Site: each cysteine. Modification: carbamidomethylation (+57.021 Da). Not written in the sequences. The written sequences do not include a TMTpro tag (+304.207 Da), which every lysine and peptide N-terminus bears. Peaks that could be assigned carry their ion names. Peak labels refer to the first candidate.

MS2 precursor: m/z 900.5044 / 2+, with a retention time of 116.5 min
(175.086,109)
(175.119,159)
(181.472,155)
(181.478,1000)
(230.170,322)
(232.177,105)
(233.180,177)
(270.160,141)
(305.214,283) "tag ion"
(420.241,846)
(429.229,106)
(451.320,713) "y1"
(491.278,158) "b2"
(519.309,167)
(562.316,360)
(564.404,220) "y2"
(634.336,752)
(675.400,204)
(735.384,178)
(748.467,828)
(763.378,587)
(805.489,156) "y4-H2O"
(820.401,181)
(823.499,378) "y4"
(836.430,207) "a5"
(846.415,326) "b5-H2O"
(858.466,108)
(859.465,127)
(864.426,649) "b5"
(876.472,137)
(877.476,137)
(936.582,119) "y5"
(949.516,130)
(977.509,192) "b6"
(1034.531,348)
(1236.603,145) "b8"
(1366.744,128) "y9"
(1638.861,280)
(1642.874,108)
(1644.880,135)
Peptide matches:
1. EGVCNLQMLK (0.99)
PTMs: only the fixed ones
Formula: C65[13C]14H136N16[15N]4O22S2
Theoretical neutral mass: 1798.9931 Da
Matched intensity: 32%
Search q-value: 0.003
Protein: ENTH domain containing 1 (Enthd1, E9Q1Z2)
Protein positions: 95-104
Organism: Mus musculus
Order taken from the database: V3-N5, Q7-M8

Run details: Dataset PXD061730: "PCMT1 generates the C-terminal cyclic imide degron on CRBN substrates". Organisms in this study: Homo sapiens and Mus musculus. Sample details: run type: fraction series; material: hippocampus; tmt channels: wild type and Crbn knockout mice (4 each); fraction: 4. For digestion, trypsin was used. MS instrument: Orbitrap Eclipse | fragmentation: HCD.